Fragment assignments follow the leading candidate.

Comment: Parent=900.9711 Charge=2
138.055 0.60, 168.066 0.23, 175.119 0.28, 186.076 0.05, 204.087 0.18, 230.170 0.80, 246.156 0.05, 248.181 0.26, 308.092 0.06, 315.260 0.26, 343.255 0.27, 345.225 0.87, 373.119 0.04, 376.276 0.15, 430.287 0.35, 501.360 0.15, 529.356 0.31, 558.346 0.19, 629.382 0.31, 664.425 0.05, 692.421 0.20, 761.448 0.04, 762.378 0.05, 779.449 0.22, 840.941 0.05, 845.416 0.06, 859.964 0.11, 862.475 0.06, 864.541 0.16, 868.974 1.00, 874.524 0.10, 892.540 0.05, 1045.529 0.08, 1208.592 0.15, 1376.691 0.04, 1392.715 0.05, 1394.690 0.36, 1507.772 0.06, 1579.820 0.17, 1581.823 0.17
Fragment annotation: 175.119 -> y1 | 230.170 -> whole tag | 315.260 -> a1 | 343.255 -> b1 | 345.225 -> y3 | 430.287 -> b2 | 501.360 -> a3 | 529.356 -> b3 | 664.425 -> a4 | 692.421 -> b4 | 761.448 -> b5-H2O | 762.378 -> y8 | 779.449 -> b5 | 845.416 -> y9-CH4SO | 864.541 -> a6 | 868.974 -> prec-CH4SO^2 | 874.524 -> b6-H2O | 892.540 -> b6 | 1045.529 -> y11-CH4SO | 1208.592 -> y12-CH4SO | 1394.690 -> y14-CH4SO
Best match: [TMT6plex]-ISVYSIM[Oxidation]GGSTDGLR, secure, 99%
Modified residues: a TMT 6/10/11-plex tag on the N-terminus and oxidation on M7; Theoretical neutral mass: 1799.9290 Da; Backbone bonds with an ion: 9 of 14; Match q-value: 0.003; Taxon: Homo sapiens; Order not fixed by the main ion series: G8-D12, G13-L14

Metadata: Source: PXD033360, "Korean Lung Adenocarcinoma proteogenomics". Derived from Homo sapiens. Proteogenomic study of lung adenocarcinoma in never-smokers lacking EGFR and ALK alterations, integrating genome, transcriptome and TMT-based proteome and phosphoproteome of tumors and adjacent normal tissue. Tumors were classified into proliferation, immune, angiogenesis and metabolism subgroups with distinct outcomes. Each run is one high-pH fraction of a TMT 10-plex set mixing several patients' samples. Experimental condition: material: lung tissue; clinical group: never-smoker lung adenocarcinoma without EGFR or ALK alteration; extract: tryptic peptides, high-pH reversed-phase fraction, global proteome; fraction: 8. The peptides come from proteins digested with trypsin. Instrument: Q Exactive, HCD.